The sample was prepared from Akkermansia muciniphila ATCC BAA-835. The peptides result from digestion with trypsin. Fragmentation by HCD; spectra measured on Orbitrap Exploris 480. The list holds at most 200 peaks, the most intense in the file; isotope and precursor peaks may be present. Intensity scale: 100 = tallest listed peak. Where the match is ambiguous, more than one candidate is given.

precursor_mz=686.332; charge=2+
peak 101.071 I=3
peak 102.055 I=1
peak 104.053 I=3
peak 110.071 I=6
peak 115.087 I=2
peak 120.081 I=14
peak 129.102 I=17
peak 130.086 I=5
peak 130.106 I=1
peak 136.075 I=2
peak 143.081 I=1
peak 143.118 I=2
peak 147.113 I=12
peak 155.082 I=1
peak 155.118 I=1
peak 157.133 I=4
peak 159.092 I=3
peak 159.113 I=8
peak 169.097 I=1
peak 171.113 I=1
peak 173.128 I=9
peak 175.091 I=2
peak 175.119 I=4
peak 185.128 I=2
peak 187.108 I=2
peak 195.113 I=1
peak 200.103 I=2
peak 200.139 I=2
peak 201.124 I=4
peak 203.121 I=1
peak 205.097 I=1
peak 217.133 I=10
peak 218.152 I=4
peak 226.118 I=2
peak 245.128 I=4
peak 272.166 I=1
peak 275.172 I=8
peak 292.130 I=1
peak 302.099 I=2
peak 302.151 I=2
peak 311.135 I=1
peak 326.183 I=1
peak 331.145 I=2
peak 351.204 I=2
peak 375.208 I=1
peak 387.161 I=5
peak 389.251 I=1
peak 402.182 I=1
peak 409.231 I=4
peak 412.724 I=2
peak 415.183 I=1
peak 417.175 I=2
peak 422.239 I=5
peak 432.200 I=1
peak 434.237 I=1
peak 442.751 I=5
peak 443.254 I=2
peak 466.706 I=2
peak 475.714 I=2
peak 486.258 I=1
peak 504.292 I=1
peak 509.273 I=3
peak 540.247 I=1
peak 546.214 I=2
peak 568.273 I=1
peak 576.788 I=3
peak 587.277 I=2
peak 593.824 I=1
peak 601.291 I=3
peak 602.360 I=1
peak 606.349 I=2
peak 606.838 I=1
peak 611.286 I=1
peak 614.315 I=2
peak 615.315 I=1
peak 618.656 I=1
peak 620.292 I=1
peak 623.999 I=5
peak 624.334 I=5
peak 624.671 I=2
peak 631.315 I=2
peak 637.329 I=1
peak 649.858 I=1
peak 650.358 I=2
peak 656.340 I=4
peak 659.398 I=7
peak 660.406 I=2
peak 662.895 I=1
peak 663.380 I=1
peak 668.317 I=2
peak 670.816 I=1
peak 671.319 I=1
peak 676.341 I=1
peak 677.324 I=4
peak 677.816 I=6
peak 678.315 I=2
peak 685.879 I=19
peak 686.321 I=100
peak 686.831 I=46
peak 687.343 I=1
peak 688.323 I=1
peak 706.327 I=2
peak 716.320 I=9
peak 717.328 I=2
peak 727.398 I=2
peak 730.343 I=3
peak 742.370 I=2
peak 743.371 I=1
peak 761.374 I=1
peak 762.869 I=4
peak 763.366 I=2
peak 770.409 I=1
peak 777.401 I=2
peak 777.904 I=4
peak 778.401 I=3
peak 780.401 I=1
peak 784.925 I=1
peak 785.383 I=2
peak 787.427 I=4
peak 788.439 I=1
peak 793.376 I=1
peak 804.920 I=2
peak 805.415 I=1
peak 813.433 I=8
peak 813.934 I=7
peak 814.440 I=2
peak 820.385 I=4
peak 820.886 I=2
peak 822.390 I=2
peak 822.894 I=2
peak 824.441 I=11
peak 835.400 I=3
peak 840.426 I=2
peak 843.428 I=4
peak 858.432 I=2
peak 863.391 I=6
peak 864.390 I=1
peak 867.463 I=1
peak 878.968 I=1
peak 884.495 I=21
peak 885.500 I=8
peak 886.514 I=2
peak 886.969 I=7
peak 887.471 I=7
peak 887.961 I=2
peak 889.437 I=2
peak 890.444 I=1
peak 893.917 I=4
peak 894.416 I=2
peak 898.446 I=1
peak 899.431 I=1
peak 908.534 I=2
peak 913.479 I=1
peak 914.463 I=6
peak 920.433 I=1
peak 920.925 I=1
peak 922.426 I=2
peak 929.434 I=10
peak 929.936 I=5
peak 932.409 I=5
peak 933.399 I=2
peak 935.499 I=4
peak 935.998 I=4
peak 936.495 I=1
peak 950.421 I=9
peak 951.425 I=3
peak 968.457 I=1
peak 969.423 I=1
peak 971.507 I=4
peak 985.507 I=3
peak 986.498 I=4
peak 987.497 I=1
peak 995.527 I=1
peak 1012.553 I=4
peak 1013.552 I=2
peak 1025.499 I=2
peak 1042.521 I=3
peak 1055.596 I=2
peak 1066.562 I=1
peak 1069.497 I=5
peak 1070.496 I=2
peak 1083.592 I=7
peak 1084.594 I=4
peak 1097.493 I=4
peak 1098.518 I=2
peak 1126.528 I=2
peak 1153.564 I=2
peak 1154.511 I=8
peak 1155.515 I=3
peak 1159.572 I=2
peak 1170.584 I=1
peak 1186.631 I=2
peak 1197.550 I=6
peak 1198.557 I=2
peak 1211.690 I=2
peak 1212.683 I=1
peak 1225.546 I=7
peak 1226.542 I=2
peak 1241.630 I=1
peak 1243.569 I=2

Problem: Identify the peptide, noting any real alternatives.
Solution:
1. RDDSLEFSFGAK: 99%

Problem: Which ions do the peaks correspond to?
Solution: 147.11 -> y1, 218.15 -> y2, 275.17 -> y3, 422.24 -> y4, 509.27 -> y5, 656.34 -> y6, 785.38 -> y7, 985.51 -> y9, 387.16 -> b3, 587.28 -> b5, 716.32 -> b6, 863.39 -> b7, 432.20 -> b7(2+), 950.42 -> b8, 475.71 -> b8(2+), 1097.49 -> b9, 1154.51 -> b10, 1225.55 -> b11, 129.10 -> y1-18, 130.09 -> y1-17, 200.14 -> y2-18, 201.12 -> y2-17, 1197.55 -> y11-18, 932.41 -> b8-18, 933.40 -> b8-17, 466.71 -> b8-18(2+), 540.25 -> b9-18(2+), 688.32 -> a6, 835.40 -> a7, 922.43 -> a8, 1069.50 -> a9, 677.32 -> prec-18(2+), 677.82 -> prec-17(2+), 292.13 -> internal-SFG, 102.06 -> imm E, 120.08 -> imm F, 130.11 -> y1-18 isotope, 678.32 -> prec-17(2+) isotope, 717.33 -> b6 isotope, 864.39 -> b7 isotope, 951.43 -> b8 isotope, 1070.50 -> a9 isotope, 1155.52 -> b10 isotope, 1198.56 -> y11-18 isotope, 1226.54 -> b11 isotope
Likely also present: SVPFGDELKAQPQGGGVTLR (3+), giving 175.12 -> y1, 187.11 -> b2, 389.25 -> y3, 602.36 -> y6, 884.50 -> y9, 1012.55 -> y10, 1083.59 -> y11, 1211.69 -> y12